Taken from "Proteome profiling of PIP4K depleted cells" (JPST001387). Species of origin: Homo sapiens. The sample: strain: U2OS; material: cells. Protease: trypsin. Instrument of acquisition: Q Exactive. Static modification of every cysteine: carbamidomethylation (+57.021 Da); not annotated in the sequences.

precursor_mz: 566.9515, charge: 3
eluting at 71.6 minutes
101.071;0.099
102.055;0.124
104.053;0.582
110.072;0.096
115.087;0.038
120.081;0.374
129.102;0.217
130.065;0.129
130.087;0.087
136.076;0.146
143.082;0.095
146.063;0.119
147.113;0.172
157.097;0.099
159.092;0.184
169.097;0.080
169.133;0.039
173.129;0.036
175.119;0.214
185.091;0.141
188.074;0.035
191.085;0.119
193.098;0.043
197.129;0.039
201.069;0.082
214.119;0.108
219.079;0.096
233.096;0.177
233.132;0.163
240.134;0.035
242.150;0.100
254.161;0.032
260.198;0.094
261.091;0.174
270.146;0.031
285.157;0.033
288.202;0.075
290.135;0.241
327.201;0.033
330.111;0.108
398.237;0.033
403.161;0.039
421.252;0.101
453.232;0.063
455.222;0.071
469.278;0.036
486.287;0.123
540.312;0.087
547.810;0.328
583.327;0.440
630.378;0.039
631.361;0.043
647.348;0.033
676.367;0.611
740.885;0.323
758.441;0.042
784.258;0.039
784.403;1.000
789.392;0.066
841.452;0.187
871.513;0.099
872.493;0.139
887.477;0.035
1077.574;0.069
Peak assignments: 175.12: y1; 421.25: y3; 647.35: y5; 841.45: y7; 547.81: y9(2+); 583.33: y10(2+); 676.37: y11(2+); 740.89: y12(2+); 784.40: y13(2+); 219.08: b2; 1077.57: y9-NH3; 201.07: b2-H2O; 330.11: b3-H2O; 191.09: a2; 169.10: int(AP); 254.16: int(PR); 403.16: int(SEW); 102.06: immonium E; 104.05: immonium M; 120.08: immonium F; 159.09: immonium W
Proposed peptides:
1. MSEWAPRPPPEFVR | 99%
Mods: none
Formula: C78H115N21O20S
Calculated monoisotopic mass: 1697.8348 Da
Error: -1.2 ppm
Bonds covered: 9 of 13
Source protein: PRKR-interacting protein 1 (PRKRIP1, Q9H875)
Residues the ladder does not order: P6-R7, P10-E11, F12-V13